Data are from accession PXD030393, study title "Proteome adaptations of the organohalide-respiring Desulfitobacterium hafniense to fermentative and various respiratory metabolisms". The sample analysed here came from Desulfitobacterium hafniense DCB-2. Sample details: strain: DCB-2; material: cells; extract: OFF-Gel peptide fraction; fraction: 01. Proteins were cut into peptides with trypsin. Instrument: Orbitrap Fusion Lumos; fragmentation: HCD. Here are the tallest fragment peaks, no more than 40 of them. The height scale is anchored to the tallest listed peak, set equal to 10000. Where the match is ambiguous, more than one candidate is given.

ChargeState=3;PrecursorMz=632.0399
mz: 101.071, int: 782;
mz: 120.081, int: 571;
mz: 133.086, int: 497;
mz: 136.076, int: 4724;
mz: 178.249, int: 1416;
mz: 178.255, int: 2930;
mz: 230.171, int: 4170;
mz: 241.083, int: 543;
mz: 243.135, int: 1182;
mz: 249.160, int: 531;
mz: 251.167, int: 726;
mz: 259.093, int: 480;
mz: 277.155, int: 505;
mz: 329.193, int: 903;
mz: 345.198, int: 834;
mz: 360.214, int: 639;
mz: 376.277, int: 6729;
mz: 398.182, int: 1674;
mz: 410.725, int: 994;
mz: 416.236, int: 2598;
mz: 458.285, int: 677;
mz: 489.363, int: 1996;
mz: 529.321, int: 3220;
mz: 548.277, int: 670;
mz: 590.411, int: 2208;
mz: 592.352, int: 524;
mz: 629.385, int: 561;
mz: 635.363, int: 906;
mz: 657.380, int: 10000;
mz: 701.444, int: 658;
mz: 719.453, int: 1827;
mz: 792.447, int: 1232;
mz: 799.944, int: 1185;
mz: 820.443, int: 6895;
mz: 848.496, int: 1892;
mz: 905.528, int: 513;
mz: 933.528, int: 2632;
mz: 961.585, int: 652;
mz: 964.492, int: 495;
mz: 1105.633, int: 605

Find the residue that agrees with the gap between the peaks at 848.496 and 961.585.
Gap 113.089: leucine or isoleucine (L/I), residue mass 113.084.

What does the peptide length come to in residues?
Its length is 12 residues.

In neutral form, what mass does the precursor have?
From (m/z − 1.00728) × 3 we get 1893.098 Da.

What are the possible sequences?
1. [+229.1629]-DAIQYILEETLK[+229.1629], probability 99%

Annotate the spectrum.
657.380 (b4) | 820.443 (b5) | 376.277 (y1) | 136.076 (imm(Y)) | 230.171 (whole tag) | 529.321 (b3) | 933.528 (b6) | 416.236 (b2) | 590.411 (y3) | 489.363 (y2) | 848.496 (y5) | 719.453 (y4) | 792.447 (a5) | 243.135 (internal LE) | 345.198 (b1) | 101.071 (imm(Q)) | 701.444 (y4-H2O) | 961.585 (y6) | 629.385 (a4) | 241.083 (internal EE-H2O) | 249.160 (internal YI-CO) | 905.528 (a6) | 277.155 (internal YI) | 259.093 (internal EE)

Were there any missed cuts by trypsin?
There are none.